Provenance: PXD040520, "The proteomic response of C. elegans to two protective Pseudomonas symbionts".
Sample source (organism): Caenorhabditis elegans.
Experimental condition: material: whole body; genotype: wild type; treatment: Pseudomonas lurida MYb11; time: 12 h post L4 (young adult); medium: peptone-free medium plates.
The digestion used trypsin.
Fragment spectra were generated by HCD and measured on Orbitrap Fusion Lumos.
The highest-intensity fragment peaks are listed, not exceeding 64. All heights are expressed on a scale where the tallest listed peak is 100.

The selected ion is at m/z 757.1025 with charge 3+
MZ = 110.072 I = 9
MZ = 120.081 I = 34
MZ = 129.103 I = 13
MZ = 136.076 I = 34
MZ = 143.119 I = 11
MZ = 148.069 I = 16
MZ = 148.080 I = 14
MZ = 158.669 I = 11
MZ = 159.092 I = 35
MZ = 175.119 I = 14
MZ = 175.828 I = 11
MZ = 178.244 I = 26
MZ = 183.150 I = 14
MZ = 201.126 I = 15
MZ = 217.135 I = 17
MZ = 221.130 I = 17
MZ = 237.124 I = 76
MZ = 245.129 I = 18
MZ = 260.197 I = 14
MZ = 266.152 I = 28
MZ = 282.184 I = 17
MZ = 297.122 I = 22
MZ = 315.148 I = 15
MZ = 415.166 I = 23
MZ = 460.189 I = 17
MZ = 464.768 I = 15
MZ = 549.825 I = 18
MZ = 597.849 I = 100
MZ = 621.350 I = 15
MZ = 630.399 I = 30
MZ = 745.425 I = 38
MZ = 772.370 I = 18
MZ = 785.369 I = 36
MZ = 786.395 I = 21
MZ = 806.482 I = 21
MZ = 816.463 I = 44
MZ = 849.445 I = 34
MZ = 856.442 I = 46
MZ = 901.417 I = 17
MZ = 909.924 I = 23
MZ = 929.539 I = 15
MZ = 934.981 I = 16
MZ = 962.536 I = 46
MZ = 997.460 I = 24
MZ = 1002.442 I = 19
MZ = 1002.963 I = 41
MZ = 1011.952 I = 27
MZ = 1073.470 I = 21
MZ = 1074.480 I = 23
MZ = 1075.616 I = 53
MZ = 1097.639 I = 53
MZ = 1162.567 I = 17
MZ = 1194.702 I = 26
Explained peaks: {"y1 +R": 175.12, "y6": 630.40, "y7 +D": 745.43, "y8 +A": 816.46, "y9 +I": 929.54, "y11 +PA": 1097.64, "y12 +P": 1194.70, "y12++": 597.85, "b7": 849.45, "b8 +L": 962.54, "b9 +L": 1075.62, "a2": 201.13, "internal-PPA": 266.15, "internal-PAI": 282.18, "immonium H": 110.07}
Call: VEELLHQLLPPAIADTLIAGR
P(correct): 0.90
PTMs: none | Calculated mass: 2268.2842 Da | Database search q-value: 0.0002 | Precursor neutral mass: 2268.286 Da | Order taken from the database: V1-Q7, P11-A12, T16-G20